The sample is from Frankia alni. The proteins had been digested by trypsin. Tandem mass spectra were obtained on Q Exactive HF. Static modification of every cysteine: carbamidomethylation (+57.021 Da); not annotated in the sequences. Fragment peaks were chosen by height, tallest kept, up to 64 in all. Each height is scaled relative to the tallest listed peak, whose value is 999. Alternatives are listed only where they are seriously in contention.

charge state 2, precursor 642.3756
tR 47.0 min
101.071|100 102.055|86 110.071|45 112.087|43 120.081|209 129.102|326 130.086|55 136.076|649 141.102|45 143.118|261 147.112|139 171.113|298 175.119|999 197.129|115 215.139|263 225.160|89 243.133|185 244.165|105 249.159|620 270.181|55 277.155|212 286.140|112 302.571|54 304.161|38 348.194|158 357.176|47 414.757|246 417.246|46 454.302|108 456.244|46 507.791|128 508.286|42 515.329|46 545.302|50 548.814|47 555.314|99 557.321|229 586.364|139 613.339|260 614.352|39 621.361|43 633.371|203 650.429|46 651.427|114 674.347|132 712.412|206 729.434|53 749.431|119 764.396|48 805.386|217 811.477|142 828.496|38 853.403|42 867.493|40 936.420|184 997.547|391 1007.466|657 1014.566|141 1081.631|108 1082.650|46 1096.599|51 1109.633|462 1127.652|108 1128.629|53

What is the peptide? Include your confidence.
{"GLVGEVVGRLER": 0.99}

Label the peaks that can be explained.
175.119 (y1) | 1109.633 (b11) | 997.547 (y9-NH3) | 171.113 (b2) | 215.139 (int(LE-CO)) | 143.118 (a2) | 613.339 (y5-NH3) | 414.757 (y7(2+)) | 557.321 (y10(2+)) | 712.412 (y6-NH3) | 633.371 (precursor-H2O(2+)) | 243.133 (int(LE)) | 811.477 (y7-NH3) | 1014.566 (y9) | 507.791 (y9(2+)) | 286.140 (int(VGE)) | 1081.631 (a11) | 555.314 (b6) | 102.055 (immonium E) | 270.181 (b3) | 729.434 (y6) | 1096.599 (y10-NH3) | 548.814 (y10-NH3(2+)) | 417.246 (y3) | 456.244 (b5) | 112.087 (immonium R-NH3) | 867.493 (b9) | 828.496 (y7) | 304.161 (y2)

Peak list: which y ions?
y1, y2, y3, y6, y7, y9 and y10.

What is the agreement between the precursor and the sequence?
Theoretical m/z 642.3751; mass error +0.7 ppm.

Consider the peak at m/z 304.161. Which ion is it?
For m/z 304.161, the assignment is y2: the last 2 residues (ER), charge 1+.

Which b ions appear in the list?
b2, b3, b5, b6, b9 and b11.